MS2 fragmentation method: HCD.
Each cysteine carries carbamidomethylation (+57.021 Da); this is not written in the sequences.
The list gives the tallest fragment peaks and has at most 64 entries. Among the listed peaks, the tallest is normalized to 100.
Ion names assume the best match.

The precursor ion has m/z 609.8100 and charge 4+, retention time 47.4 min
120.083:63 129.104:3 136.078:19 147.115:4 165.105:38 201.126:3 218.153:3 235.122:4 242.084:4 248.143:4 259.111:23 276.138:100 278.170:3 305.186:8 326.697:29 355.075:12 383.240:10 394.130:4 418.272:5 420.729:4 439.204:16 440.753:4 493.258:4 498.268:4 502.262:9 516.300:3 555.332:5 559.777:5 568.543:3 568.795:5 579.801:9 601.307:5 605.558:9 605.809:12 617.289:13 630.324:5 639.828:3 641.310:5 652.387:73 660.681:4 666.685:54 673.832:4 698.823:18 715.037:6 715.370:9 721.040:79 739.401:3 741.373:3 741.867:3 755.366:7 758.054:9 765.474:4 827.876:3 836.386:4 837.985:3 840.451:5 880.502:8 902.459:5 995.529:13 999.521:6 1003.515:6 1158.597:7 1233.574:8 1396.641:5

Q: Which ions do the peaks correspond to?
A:
147.12: y1 +K
218.15: y2 +A
305.19: y3 +S
418.27: y4 +L
555.33: y5 +H
278.17: y5++
652.39: y6 +P
326.70: y6++
765.47: y7 +I
383.24: y7++
880.50: y8 +D
440.75: y8++
995.53: y9 +D
498.27: y9++
1158.60: y10 +Y
579.80: y10++
630.32: y11++ +T
601.31: y16+++
999.52: y18++ +PV
666.69: y18+++
721.04: y19+++ +Y
276.14: b2 +FQ
439.20: b3 +Y
639.83: b11++
836.39: b14++ +YDD
129.10: y1-H2O
201.13: y2-NH3
259.11: b2-NH3
827.88: b14-NH3++
248.14: a2
605.56: p-NH3++++
235.12: int(PH)
394.13: int(YDD)
516.30: int(YPVR)
120.08: imm. F
136.08: imm. Y
605.81: p-NH3++++ isotope

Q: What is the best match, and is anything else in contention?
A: FQYPVRPASMTYDDIPHLSAK
Conf.: 99%
Other possibilities: n/a

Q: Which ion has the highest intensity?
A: m/z 276.138 = b2; the first 2 residues (FQ), charge 1+.

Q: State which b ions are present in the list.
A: b2, b3, b11 and b14.

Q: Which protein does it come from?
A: DNA-directed RNA polymerase III subunit RPC5 (POLR3E, Q9NVU0), residues 28 to 48.

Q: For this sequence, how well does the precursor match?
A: m/z (calc) = 609.8059; error = +6.8 ppm.